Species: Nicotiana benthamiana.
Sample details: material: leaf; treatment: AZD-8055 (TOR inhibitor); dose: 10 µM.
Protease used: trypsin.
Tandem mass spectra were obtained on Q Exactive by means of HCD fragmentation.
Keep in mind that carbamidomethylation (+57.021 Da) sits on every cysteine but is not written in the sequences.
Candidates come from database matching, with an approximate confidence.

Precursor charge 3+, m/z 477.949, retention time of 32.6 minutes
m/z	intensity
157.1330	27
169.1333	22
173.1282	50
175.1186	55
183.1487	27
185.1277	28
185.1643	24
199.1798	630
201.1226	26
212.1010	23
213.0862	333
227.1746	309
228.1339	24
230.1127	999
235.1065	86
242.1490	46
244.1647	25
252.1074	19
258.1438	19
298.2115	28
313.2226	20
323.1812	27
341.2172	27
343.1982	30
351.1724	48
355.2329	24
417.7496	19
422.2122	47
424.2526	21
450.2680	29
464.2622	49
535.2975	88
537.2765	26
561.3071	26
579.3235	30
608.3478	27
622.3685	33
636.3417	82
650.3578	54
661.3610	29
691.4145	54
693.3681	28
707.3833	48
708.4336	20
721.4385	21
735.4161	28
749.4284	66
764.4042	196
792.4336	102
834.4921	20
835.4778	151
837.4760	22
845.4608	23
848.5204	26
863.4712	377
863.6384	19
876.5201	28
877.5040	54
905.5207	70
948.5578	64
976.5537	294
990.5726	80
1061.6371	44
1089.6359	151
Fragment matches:
mz,ion
230.1127,y2 +PN
343.1982,y3 +L
693.3681,y7
764.4042,y8 +A
227.1746,b2 +LL
298.2115,b3 +A
355.2329,b4 +G
876.5201,b9
990.5726,b11 +GG
1089.6359,b12 +V
212.1010,y2-H2O
213.0862,y2-NH3
424.2526,y4-H2O
199.1798,a2
1061.6371,a12
157.1330,internal-LA-CO
173.1282,internal-VT-CO
185.1277,internal-LA
201.1226,internal-VT
228.1339,internal-AGV
242.1490,internal-LAG
252.1074,internal-HGG
258.1438,internal-GVT
341.2172,internal-LAGV
Candidates:
- LLAGVTIAHGGVLPN [secure, 99%]
PTMs: none; Chemical formula: C65H110N18O18; Monoisotopic mass: 1430.8245 Da; Backbone bonds with an ion: 9 of 14; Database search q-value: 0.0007; Observed mass: 1430.825 Da; Specificity: one end was not made by the enzyme